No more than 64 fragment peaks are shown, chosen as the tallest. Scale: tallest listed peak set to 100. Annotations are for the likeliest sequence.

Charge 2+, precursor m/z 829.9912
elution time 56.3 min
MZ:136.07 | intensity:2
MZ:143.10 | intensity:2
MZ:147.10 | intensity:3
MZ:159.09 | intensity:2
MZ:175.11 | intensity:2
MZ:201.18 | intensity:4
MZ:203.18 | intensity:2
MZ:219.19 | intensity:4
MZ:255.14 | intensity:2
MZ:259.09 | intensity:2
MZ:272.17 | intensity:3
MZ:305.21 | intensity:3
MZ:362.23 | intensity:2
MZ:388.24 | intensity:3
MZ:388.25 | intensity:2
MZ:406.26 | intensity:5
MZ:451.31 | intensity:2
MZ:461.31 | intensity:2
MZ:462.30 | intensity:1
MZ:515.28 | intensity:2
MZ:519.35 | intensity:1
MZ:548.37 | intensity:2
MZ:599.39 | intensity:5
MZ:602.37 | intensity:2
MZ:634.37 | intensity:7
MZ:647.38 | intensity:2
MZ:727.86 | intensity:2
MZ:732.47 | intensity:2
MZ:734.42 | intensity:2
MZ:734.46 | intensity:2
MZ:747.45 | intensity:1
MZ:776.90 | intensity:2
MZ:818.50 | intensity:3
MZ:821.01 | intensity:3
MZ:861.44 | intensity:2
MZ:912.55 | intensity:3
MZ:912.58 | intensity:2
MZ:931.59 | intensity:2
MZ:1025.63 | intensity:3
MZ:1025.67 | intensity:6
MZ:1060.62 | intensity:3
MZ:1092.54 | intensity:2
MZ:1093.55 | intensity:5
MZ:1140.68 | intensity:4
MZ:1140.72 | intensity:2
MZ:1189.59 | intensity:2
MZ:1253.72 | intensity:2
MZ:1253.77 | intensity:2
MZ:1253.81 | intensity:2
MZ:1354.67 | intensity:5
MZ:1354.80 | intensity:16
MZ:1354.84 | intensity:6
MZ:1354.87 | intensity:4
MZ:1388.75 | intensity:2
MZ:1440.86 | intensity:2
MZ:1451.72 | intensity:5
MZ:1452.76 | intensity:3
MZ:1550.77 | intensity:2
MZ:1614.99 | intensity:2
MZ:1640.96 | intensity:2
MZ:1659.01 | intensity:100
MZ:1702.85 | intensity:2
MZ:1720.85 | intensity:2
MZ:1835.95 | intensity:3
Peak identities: 272.17 [y2 +PR]; 599.39 [y5 +LIT]; 912.55 [y8 +ALE]; 1025.63 [y9 +I]; 1140.68 [y10 +D]; 1253.72 [y11 +I]; 406.26 [b1 +(itraq8)-T]; 519.35 [b2 +I]; 634.37 [b3 +D]; 747.45 [b4 +I]; 818.50 [b5 +A]; 931.59 [b6 +L]; 1060.62 [b7 +E]; 821.01 [parent-H2O(2+)]
Proposed peptides:
* (itraq8)-TIDIALELITPR, 0.99
Chemical formula: C68[13C]7H131N18[15N]O22
Precursor mass error: -14.6 ppm
Cleavages seen: 8 of 11
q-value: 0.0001

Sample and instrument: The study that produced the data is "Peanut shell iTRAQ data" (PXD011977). Origin (species): Arachis hypogaea. Sample conditions: run type: fraction series; material: shell; extract: high-pH reversed-phase peptide fraction; itraq channels: mixed treatment conditions. Cleaved with trypsin. The experiment used TripleTOF 5600 as its mass spectrometer.